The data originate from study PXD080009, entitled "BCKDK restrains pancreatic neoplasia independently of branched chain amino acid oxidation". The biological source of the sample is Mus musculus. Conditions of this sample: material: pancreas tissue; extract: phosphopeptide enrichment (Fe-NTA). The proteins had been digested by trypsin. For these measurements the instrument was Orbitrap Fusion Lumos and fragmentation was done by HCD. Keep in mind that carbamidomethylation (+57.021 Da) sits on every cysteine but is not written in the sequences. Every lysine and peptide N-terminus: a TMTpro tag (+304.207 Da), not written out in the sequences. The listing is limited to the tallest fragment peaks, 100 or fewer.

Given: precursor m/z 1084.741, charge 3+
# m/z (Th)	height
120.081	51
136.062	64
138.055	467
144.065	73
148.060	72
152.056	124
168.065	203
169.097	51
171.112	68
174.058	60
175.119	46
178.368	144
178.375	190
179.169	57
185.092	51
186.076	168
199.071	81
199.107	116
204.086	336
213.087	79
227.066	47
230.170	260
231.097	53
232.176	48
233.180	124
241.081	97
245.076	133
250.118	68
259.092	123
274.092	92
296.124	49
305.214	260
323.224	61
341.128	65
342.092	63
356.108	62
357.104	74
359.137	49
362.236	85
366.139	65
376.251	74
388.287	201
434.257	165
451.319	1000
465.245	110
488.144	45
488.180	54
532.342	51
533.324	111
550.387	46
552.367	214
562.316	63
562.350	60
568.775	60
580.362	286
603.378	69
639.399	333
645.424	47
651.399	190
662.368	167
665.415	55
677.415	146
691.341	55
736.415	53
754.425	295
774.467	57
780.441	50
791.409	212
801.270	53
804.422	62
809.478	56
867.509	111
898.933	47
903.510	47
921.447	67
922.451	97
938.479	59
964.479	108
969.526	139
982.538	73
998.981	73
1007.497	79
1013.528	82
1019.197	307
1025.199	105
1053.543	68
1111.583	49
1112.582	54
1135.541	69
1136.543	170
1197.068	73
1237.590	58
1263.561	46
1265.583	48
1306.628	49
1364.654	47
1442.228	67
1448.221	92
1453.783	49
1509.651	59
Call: EVEEFS[+79.9663]EEEDADDS[+79.9663]DDS[+79.9663]EAEK
Reliability: 98%
Modifications: phosphorylation on S6, phosphorylation on S14 and phosphorylation on S17 | Explained intensity: 26% | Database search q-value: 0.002 | From protein: WW domain-binding protein 11 (Wbp11, Q923D5) | Taxon: Mus musculus
Fragment matches:
120.081  imm(F)
305.214  intact tag
434.257  b1
451.319  y1
533.324  b2
562.350  y2-H2O
580.362  y2
651.399  y3
662.368  b3
780.441  y4
791.409  b4
938.479  b5
1007.497  b6-H3PO4
1136.543  b7-H3PO4
1265.583  b8-H3PO4
1509.651  b10-H3PO4